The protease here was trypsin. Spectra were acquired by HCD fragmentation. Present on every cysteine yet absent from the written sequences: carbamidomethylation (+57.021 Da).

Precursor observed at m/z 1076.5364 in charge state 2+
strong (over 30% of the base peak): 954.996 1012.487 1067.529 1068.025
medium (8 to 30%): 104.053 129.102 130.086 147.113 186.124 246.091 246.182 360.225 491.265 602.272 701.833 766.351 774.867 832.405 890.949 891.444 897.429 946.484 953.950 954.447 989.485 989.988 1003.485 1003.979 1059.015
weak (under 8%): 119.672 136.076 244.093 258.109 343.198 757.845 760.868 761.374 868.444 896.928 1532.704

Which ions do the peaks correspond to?
147.113 y1, 246.182 y2, 360.225 y3, 491.265 y4, 954.996 y15^2, 244.093 b2, 602.272 b5, 774.867 b12^2, 896.928 b14^2, 953.950 b15^2, 1003.485 b16^2, 129.102 y1-H2O, 130.086 y1-NH3, 343.198 y3-NH3, 946.484 y15-NH3^2, 701.833 b11-NH3^2, 766.351 b12-NH3^2, 1067.529 precursor-H2O^2, 1068.025 precursor-NH3^2, 246.091 internal-MN, 258.109 internal-QE, 104.053 imm. M, 136.076 imm. Y, 897.429 b14^2 13C, 954.447 b15^2 13C, 1003.979 b16^2 13C

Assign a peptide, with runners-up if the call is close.
QDMARQLREYQELMNVK (0.99)

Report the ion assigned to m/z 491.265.
The ion at m/z 491.265 is y4, corresponding to the last 4 residues (MNVK), charge 1+.